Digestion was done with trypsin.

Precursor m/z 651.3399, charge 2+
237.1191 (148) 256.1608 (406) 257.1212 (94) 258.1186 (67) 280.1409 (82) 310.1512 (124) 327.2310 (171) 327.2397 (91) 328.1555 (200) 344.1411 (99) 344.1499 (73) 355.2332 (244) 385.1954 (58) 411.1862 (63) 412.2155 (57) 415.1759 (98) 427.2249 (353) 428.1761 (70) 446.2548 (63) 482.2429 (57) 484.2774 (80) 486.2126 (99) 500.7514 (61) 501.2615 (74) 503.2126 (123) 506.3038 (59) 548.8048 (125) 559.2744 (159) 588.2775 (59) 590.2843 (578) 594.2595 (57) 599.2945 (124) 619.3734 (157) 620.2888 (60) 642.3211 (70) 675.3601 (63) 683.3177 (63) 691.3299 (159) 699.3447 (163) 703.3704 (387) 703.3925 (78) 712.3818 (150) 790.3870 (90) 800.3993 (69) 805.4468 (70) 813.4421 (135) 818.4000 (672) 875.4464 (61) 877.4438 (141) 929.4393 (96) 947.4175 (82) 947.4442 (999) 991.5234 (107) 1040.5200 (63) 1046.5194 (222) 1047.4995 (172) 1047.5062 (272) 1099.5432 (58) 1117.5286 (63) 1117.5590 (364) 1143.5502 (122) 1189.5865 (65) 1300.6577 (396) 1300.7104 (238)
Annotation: 256.1608: b3, 257.1212: y2, 310.1512: y3-H2O, 328.1555: y3, 344.1411: int(VED), 355.2332: b4, 415.1759: int(AVED), 427.2249: y4, 484.2774: b5, 559.2744: y10++, 590.2843: y5, 599.2945: b6, 642.3211: parent-H2O++, 703.3704: y6, 712.3818: b7, 800.3993: y7-H2O, 818.4000: y7, 875.4464: b8, 929.4393: y8-H2O, 947.4442: y8, 1046.5194: y9, 1099.5432: y10-H2O, 1117.5590: y10
Top candidate: IAAVEDLYVAHT
Certainty: firm
Bonds covered: 9 of 11
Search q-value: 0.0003
Observed mass: 1300.665 Da
Peptide ends: one end was not made by the enzyme
Order not shown by the fragments: I1-A2, H11-T12